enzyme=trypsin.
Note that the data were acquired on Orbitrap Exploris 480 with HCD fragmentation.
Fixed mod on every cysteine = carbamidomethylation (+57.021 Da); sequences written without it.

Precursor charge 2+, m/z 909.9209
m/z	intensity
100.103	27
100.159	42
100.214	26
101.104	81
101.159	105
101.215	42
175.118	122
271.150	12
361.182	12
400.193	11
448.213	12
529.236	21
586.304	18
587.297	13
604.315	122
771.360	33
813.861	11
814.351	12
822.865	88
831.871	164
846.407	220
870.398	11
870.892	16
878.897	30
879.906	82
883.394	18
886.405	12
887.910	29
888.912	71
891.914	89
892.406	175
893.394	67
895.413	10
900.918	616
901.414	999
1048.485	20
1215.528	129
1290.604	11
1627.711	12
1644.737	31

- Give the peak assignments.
  175.118  y(1)+
361.182  y(3)+
604.315  y(5)+
1048.485  y(9)+
1290.604  y(11)+
271.150  b(2)+
400.193  b(3)+
529.236  b(4)+
771.360  b(6)+
1215.528  b(10)+
1644.737  b(14)+
822.865  b(14)++
586.304  y(5)-H2O+
1627.711  b(14)-NH3+
813.861  b(14)-H2O++
814.351  b(14)-NH3++
900.918  parent-H2O++
901.414  parent-NH3++

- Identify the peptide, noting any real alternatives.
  {"NREEIEMPTDSRGER": "confident, 99%"}

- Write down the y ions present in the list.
  y1, y3, y5, y9 and y11.

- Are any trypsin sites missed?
  The missed-cleavage count is 2, with no cut after R2 and R12.

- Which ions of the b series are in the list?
  b2, b3, b4, b6, b10 and b14.

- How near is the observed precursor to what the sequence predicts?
  The error is -3.0 ppm relative to the theoretical m/z of 909.9236.